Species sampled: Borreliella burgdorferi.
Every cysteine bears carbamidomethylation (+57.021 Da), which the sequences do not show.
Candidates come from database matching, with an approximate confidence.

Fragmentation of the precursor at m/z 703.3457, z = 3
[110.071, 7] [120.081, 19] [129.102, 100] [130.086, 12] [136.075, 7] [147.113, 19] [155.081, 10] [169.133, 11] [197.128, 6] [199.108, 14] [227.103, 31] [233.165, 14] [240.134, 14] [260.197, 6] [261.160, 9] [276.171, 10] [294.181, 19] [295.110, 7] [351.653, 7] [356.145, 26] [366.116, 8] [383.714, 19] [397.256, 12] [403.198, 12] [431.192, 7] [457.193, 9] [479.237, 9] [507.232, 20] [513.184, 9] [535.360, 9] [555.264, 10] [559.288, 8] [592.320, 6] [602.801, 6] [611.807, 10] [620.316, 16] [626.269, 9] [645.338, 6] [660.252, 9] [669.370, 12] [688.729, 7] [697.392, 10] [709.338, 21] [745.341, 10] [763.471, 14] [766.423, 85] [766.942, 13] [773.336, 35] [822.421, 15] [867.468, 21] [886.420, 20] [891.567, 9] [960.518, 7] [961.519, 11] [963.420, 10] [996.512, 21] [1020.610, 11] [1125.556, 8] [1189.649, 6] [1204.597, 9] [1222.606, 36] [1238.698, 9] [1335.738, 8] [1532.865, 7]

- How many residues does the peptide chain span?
  Its length is 18 residues.

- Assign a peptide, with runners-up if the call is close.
    LFFM(+15.99)M(+15.99)ALPEETPSNAHIK, 0.99

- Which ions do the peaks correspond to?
  m/z 129.10: y1-H2O
m/z 766.42: y7
m/z 1222.61: y11
m/z 773.34: b6
m/z 227.10: int(PE)
m/z 356.15: int(PEE)
m/z 996.51: y9
m/z 709.34: b6-CH4SO
m/z 867.47: y8
m/z 886.42: b7
m/z 507.23: int(PSNAH)
m/z 120.08: imm. F
m/z 147.11: y1
m/z 383.71: y7(2+)
m/z 620.32: int(PSNAHI)
m/z 822.42: b7-CH4SO
m/z 199.11: int(TP)
m/z 233.17: a2
m/z 130.09: y1-NH3
m/z 669.37: y6
m/z 397.26: y3
m/z 555.26: b4
m/z 745.34: a6
m/z 611.81: y11(2+)
m/z 457.19: int(PEET)
m/z 513.18: int(FM(+15.99)M(+15.99)A)
m/z 261.16: b2
m/z 1204.60: y11-H2O
m/z 1125.56: y10
m/z 366.12: int(M(+15.99)M(+15.99)A)
m/z 295.11: int(FM(+15.99))
m/z 110.07: imm. H
m/z 260.20: y2
m/z 602.80: y11-H2O(2+)

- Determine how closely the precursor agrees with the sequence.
  theoretical_mz=703.3446; error=+1.6 ppm.

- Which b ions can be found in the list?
  b2, b4, b6 and b7.

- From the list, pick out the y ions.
  y1, y2, y3, y6, y7, y8, y9, y10 and y11.